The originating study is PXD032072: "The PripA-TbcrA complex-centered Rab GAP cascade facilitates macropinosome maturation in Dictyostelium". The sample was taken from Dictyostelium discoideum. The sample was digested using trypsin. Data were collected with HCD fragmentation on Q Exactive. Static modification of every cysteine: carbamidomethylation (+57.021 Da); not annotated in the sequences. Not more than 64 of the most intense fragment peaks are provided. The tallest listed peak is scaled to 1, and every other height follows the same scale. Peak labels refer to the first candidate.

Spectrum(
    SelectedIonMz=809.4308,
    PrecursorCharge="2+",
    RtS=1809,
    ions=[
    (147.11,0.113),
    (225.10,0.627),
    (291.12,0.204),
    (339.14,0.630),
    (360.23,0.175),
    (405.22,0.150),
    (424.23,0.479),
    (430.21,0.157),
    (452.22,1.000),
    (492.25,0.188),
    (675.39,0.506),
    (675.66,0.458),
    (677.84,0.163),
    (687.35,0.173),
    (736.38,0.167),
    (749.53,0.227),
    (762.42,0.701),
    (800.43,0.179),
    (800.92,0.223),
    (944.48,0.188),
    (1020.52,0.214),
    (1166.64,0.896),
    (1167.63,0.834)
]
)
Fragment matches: 147.11 -> y1, 360.23 -> y3, 675.39 -> y6, 762.42 -> y7, 1166.64 -> y11, 225.10 -> b2, 339.14 -> b3, 452.22 -> b4, 736.38 -> b14^2, 677.84 -> b13-H2O^2, 424.23 -> a4, 800.43 -> precursor-H2O^2, 800.92 -> precursor-NH3^2, 405.22 -> internal-PAHV, 430.21 -> internal-PAFN
Interpretation: HSNIPAHVSPAFNVK
Confidence: 0.90
Error: +2.9 ppm; Bonds covered: 7 of 14; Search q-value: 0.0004; Taxon: Dictyostelium discoideum; Order taken from the database: H1-S2, P5-V8, P10-F12, N13-V14